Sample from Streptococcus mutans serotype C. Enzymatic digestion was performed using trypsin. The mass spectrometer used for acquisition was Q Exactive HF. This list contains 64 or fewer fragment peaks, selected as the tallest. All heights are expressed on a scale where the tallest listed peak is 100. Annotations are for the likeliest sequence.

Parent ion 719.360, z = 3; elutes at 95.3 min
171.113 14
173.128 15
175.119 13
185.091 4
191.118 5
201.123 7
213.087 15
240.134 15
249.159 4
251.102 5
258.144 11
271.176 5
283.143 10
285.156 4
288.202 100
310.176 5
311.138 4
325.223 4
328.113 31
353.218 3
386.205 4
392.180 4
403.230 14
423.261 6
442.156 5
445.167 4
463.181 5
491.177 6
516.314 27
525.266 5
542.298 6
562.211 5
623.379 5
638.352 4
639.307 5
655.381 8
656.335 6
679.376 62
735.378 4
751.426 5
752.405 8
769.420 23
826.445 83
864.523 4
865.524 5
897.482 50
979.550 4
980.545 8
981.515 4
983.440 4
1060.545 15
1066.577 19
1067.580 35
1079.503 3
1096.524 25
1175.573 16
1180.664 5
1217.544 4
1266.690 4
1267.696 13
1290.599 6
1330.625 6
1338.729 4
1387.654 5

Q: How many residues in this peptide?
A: Peptide length = 18 residues.

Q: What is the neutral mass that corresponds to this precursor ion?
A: First m/z − 1.00728, then × 3: 2155.058 Da.

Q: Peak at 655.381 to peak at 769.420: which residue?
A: Gap of 114.039 observed, consistent with residue mass 114.043 for asparagine (N).

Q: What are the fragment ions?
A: {"175.119": "y1", "185.091": "int PD-CO", "213.087": "int PD", "271.176": "y2-NH3", "283.143": "int FY-CO", "285.156": "int NGL", "288.202": "y2", "311.138": "int FY", "328.113": "int PDD", "353.218": "b3-H2O", "386.205": "y3-NH3", "392.180": "int YLD", "403.230": "y3", "442.156": "int NPDD", "491.177": "int PDDY", "516.314": "y4", "525.266": "b5-NH3", "542.298": "b5", "562.211": "int PDDYA", "638.352": "b6-NH3", "655.381": "b6", "679.376": "y5", "769.420": "b7", "826.445": "y6", "897.482": "y7", "1060.545": "y8", "1079.503": "b10-NH3", "1096.524": "b10", "1175.573": "y9", "1290.599": "y10", "1330.625": "b12", "1387.654": "y11"}

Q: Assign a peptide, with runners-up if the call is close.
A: IKENGLNPDDYAFYLDLR (99%)
Looks chimeric with: VASISDLQSILYK [z=2] - b2 171.113, b3 258.144, y2 310.176, y3 423.261, y5 623.379, y7 864.523, y8 979.550, y9 1066.577, y11 1266.690